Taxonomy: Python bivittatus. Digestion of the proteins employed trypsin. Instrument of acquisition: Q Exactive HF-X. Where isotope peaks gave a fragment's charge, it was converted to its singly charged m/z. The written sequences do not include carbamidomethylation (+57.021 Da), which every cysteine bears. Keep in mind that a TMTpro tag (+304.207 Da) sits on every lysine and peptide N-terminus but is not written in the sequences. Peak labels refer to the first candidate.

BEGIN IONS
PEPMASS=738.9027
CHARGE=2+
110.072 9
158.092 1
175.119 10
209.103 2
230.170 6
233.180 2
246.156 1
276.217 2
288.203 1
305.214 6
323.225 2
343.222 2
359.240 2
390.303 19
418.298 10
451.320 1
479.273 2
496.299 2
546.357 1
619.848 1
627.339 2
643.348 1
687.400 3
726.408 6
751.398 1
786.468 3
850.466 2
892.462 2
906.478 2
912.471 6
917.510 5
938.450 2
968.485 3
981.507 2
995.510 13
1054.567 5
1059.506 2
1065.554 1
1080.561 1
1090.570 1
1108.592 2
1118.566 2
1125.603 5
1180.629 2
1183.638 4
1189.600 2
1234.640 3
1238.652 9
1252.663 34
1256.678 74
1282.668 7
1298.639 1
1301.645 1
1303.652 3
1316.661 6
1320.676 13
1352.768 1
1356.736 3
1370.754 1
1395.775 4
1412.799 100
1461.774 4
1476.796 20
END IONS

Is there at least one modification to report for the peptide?
Yes - oxidation on M2.

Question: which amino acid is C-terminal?
R (arginine).

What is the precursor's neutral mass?
Evaluating 2 × (m/z − 1.00728) gives 1475.791 Da.

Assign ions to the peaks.
y1 = 175.119, y2 = 288.203, y3 = 359.240, y4 = 496.299, y5 = 627.339, y6 = 726.408, y8 = 912.471, y9 = 1059.506, b1 = 418.298, b4 = 751.398, b5 = 850.466, b6 = 981.507, b7 = 1118.566, b8 = 1189.600, y1-NH3 = 158.092, y4-NH3 = 479.273, y9-CH4SO = 995.510, b4-CH4SO = 687.400, b5-CH4SO = 786.468, b6-CH4SO = 917.510, b7-CH4SO = 1054.567, b8-CH4SO = 1125.603, a1 = 390.303, a7 = 1090.570, prec = 1476.796, imm H = 110.072, cleaved tag = 305.214

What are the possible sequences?
IM[Oxidation]GEVMHALR - near certain

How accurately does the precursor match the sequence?
Against the calculated m/z of 738.9029, the error is -0.3 ppm.

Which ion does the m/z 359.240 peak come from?
The ion y3 accounts for m/z 359.240: the last 3 residues (ALR), charge 1+.